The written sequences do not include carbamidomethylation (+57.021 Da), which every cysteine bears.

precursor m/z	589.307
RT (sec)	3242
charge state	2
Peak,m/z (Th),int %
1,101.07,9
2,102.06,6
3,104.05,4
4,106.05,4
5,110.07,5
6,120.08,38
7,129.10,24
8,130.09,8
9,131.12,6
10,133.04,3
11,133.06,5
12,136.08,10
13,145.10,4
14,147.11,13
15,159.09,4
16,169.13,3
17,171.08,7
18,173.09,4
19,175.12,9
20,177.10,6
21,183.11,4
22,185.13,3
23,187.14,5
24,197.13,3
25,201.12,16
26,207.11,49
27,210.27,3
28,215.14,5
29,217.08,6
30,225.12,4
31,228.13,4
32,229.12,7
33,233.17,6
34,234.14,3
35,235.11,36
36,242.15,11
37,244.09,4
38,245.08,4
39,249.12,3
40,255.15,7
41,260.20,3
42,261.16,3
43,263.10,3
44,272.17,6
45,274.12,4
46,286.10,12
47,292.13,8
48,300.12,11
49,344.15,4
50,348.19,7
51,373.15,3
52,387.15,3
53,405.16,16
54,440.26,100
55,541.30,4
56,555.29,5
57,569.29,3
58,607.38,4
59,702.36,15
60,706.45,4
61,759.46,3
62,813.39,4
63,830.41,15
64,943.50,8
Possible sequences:
#1 SFLQFDPAPR, high
Chemical formula: C55H80N14O15
Theoretical neutral mass: 1176.5928 Da
Intensity explained: 54%
Cleavages seen: 7 of 9
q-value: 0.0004
Protein match: Serine/threonine-protein phosphatase (LOC116308487, A0A6P8J538)
Neutral mass: 1176.599 Da
Specificity: one end was not made by the enzyme
Residues whose order the peaks leave open: S1-F2, P7-A8
Ions assigned:
mz,ion
175.12,y1+
272.17,y2+
440.26,y4+
555.29,y5+
702.36,y6+
830.41,y7+
943.50,y8+
235.11,b2+
348.19,b3+
255.15,y2-NH3+
813.39,y7-NH3+
207.11,a2+
233.17,int FL-CO
242.15,int LQ
261.16,int FL
263.10,int FD
101.07,imm Q
120.08,imm F

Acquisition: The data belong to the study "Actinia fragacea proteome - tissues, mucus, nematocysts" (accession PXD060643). The analysed material came from Actinia fragacea. Digestion was done with trypsin. Acquired on Q Exactive HF with HCD.